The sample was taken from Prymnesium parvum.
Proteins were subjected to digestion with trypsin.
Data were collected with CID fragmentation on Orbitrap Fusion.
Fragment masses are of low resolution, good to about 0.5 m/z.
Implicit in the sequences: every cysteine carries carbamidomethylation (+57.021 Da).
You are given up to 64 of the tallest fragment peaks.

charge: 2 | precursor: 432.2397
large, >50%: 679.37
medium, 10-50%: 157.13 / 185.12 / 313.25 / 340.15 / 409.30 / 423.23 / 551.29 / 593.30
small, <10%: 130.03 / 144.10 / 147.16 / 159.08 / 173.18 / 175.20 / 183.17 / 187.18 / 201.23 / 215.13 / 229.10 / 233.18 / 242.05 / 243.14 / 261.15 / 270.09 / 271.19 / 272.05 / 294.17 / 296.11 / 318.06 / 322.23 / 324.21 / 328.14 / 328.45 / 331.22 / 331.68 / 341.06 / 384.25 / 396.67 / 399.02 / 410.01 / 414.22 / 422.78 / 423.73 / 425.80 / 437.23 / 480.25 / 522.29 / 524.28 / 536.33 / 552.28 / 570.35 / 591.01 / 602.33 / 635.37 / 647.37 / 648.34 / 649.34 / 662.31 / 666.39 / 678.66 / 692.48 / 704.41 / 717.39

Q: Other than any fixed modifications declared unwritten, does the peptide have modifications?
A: Nope.

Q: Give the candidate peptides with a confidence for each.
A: ALQAWFK, 0.99

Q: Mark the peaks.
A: [(147.16, "y1"), (157.13, "a2"), (185.12, "b2"), (294.17, "y2"), (313.25, "b3"), (340.15, "y5 2+"), (384.25, "b4"), (423.23, "parent-H2O 2+"), (480.25, "y3"), (551.29, "y4"), (570.35, "b5"), (662.31, "y5-NH3"), (679.37, "y5"), (717.39, "b6")]

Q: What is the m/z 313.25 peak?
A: m/z: 313.25 | Ion: b3 | Description: the first 3 residues (ALQ), charge 1+

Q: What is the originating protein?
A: Histidine kinase/HSP90-like ATPase domain-containing protein (AB1Y20_009262, A0AB34K0Z7), residues 549 to 555.

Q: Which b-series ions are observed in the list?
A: b2, b3, b4, b5 and b6.